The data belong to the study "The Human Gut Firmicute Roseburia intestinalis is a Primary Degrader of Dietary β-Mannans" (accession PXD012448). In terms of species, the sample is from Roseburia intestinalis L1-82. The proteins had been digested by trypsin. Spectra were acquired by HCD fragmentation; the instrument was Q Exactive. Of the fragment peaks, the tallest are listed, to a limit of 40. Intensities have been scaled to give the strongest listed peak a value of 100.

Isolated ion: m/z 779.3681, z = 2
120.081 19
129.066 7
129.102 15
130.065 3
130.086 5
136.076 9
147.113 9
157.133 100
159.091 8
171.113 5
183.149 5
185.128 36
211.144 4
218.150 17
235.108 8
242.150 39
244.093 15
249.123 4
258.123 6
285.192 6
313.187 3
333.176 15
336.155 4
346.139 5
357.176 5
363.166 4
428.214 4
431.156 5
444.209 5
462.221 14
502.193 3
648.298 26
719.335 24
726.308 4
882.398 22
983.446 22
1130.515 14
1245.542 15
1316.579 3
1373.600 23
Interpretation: AIGADFTYAWEDAK
Certainty: 99%
Molecular formula: C72H100N16O23; Calculated mass: 1556.7147 Da; Precursor error: +4.4 ppm; Explained intensity: 95%; Stretches of unproven order: A1-I2
What each peak is: 157.13 is a2, 242.15 is b3, 185.13 is b2, 648.30 is y5, 719.34 is y6, 1373.60 is y12, 983.45 is y8, 882.40 is y7, 120.08 is immonium F, 218.15 is y2, 244.09 is internal-GAD, 333.18 is y3, 1245.54 is y10, 129.10 is y1-H2O, 1130.52 is y9, 462.22 is y4, 136.08 is immonium Y, 147.11 is y1, 235.11 is internal-YA, 159.09 is immonium W, 129.07 is internal-GA, 285.19 is a4, 258.12 is internal-AW, 357.18 is internal-IGAD, 431.16 is internal-WED, 171.11 is internal-IG, 444.21 is y4-H2O, 130.09 is y1-NH3, 336.16 is internal-TYA, 428.21 is b5, 249.12 is internal-FT, 502.19 is internal-AWED, 313.19 is b4, 1316.58 is y11